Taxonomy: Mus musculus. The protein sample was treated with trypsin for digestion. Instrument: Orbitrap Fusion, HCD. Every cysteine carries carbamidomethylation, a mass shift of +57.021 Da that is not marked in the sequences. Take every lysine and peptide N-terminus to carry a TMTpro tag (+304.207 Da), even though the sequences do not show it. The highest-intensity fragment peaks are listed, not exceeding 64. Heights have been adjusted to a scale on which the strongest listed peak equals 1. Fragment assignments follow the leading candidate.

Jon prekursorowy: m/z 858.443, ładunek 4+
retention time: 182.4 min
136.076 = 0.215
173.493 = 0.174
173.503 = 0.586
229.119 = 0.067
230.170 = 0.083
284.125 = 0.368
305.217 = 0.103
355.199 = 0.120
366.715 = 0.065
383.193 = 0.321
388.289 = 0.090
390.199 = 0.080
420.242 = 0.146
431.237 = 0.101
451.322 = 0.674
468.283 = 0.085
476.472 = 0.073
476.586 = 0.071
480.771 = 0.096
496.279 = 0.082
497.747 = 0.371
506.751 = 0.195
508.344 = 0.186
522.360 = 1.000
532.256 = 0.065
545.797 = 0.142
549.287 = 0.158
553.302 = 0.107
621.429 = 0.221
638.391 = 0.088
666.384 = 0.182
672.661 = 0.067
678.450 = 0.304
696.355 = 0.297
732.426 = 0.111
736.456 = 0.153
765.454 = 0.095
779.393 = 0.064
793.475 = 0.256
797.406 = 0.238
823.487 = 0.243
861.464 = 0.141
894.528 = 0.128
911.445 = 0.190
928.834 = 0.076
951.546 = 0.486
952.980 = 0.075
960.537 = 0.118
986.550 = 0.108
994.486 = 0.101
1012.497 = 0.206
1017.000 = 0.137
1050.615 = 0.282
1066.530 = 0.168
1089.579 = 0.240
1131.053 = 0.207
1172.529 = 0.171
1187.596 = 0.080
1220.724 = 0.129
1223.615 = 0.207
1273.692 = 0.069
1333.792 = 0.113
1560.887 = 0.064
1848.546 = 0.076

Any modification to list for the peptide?
None.

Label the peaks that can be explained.
y1 = 451.322, y2 = 522.360, y3 = 621.429, y4 = 736.456, y5 = 823.487, y6 = 986.550, b1 = 420.242, b2 = 549.287, b3 = 696.355, b4 = 797.406, b5 = 911.445, b6 = 1012.497, b7 = 1172.529, b12^2+ = 1017.000, b13^2+ = 1066.530, b14^2+ = 1131.053, b15^2+ = 1187.596, b4-18 = 779.393, b6-18 = 994.486, internal EV = 229.119, internal PSDK = 732.426, internal PSDKE = 861.464, internal PSDKEV = 960.537, immonium Y = 136.076, intact tag = 305.217

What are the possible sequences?
DEFTNTCPSDKEVEIAYSDVAK [99%]

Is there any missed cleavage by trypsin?
1 left uncut: after K11.